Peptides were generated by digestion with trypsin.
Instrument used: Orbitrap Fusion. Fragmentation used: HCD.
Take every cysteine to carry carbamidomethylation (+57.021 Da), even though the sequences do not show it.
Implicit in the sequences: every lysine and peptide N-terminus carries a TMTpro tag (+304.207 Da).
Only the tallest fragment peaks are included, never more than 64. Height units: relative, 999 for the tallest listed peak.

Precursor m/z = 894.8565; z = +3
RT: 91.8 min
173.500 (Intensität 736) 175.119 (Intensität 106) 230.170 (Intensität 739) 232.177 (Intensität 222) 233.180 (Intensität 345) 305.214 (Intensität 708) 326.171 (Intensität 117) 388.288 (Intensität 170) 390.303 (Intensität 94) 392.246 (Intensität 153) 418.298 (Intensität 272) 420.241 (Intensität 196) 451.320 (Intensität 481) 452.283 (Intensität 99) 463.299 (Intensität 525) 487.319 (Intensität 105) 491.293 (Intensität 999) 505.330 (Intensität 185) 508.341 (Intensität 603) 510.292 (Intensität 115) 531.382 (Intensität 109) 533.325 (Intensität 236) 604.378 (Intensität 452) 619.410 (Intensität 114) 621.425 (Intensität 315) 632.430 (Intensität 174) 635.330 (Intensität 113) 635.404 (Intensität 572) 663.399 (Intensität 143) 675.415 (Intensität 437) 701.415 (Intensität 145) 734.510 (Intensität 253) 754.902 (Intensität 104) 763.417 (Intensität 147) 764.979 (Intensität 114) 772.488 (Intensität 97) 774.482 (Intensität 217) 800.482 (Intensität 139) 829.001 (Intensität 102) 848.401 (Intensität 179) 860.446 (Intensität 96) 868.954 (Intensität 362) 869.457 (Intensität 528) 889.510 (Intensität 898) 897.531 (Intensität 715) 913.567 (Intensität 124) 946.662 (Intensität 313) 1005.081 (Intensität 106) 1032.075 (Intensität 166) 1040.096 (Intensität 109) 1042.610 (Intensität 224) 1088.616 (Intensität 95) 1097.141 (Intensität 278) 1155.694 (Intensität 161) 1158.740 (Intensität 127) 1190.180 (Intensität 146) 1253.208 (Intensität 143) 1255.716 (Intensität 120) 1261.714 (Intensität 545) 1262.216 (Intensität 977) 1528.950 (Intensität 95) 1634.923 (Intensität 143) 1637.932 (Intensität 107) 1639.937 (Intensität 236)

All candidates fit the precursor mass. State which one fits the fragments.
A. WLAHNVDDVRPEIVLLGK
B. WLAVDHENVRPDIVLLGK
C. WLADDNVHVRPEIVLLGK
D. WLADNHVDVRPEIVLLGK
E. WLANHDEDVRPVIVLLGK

Answer: B
b and y ions matched: 10 for A, 16 for B, 10 for C, 10 for D and 10 for E.

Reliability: high
Ions assigned: y1 (451.320); y2 (508.341); y3 (621.425); y4 (734.510); y6 (946.662); y8 (1158.740); y12 2+ (829.001); y13 2+ (897.531); y16 2+ (1040.096); b1 (491.293); b2 (604.378); b3 (675.415); b4 (774.482); b5 (889.510); b8 2+ (635.330); b12 2+ (868.954); b12-NH3 2+ (860.446); a1 (463.299); int(PDI) (326.171); tag ion (305.214); b12 2+ 13C (869.457)